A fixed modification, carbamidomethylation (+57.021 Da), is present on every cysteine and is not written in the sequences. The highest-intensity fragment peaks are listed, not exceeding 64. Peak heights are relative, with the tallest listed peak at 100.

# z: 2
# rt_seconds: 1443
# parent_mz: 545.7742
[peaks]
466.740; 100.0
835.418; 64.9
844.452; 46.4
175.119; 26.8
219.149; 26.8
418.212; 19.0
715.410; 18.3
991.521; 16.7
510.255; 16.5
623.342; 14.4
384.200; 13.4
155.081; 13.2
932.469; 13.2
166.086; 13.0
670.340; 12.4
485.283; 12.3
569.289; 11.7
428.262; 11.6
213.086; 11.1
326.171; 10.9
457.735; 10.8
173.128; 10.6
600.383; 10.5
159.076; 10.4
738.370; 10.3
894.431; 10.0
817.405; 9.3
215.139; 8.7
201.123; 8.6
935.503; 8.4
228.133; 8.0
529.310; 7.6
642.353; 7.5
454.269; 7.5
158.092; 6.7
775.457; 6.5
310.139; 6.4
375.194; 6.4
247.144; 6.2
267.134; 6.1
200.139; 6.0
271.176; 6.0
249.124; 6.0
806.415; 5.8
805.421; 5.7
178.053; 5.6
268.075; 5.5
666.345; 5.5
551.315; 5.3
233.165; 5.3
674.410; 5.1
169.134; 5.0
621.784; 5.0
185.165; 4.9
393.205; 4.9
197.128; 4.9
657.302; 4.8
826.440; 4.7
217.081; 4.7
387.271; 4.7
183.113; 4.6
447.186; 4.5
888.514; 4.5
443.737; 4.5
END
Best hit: TGPPDIKDTF (firm, 99%)
Modified residues: none
Molecular formula: C49H75N11O17
Monoisotopic mass: 1089.5342 Da
Mass error: -0.4 ppm
Bond coverage: 7 of 9
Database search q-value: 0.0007
Precursor neutral mass: 1089.534 Da
Peptide ends: one end was not made by the enzyme
What each peak is: y1 at 166.086, y2 at 267.134, y4 at 510.255, y5 at 623.342, y6 at 738.370, y7 at 835.418, y7(2+) at 418.212, y8 at 932.469, y8(2+) at 466.740, b2 at 159.076, y2-H2O at 249.124, y7-H2O at 817.405, y8-H2O(2+) at 457.735, a3 at 228.133, int. GP at 155.081, int. PD at 213.086, int. DT at 217.081, int. PPD at 310.139, int. PDI at 326.171, int. PPDIK at 551.315, int. PDIKD at 569.289, int. PPDIKD at 666.345, int. PDIKDT at 670.340

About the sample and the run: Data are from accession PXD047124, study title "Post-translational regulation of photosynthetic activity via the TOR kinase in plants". Organism: Nicotiana benthamiana. Conditions of this sample: material: leaf; treatment: AZD-8055 (TOR inhibitor); dose: 10 µM. Cleaved with trypsin. Instrument: Q Exactive, HCD.